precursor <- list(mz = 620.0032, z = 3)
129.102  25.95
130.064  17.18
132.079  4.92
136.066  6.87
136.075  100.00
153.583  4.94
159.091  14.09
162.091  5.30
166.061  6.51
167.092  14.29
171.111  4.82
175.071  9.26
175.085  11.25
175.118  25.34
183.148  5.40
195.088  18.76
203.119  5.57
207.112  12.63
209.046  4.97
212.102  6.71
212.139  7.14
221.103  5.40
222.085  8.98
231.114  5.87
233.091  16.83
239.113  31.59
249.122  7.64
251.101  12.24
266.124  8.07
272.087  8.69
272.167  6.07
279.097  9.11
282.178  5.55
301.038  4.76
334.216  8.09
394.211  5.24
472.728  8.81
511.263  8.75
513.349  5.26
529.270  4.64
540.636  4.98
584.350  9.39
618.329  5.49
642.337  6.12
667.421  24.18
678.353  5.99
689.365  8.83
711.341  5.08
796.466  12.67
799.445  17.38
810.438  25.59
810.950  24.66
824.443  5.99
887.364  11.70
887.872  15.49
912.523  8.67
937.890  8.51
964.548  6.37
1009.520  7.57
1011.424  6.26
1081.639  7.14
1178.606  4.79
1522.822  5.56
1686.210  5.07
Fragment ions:
ion	m/z
y1 +R	175.12
y2 +P	272.17
y4 +LK	513.35
y6 +GP	667.42
y6 2+	334.22
y7 +E	796.47
y10 +TAI	1081.64
y14	1522.82
y15 2+ +P	810.44
y15 3+	540.64
b2 +TH	239.11
b2-H2O	221.10
immonium W	159.09
Putative peptide: THPPTGWTAIEGPLKPR
Match probability: 99%
Close rivals: none
Modified residues: none
Mass error: -1.0 ppm
Bonds covered: 8 of 16
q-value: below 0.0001
Taxon: Nitrospira moscoviensis
Precursor neutral mass: 1856.988 Da

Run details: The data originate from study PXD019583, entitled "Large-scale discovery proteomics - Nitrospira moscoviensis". The analysed material came from Nitrospira moscoviensis. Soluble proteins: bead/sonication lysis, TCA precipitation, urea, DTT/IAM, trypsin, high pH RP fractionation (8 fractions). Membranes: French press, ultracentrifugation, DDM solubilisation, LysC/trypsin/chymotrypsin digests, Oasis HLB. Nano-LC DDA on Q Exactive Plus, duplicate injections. Recorded for this sample: run type: fraction series; strain: M-1; genome: NZ_CP011801.1; material: cells; medium: NOB mineral salts medium with nitrite; setting: membrane bioreactor, steady state; extract: soluble protein fraction, high pH reversed-phase fractionated; fraction: high pH fraction 6. Digested with trypsin.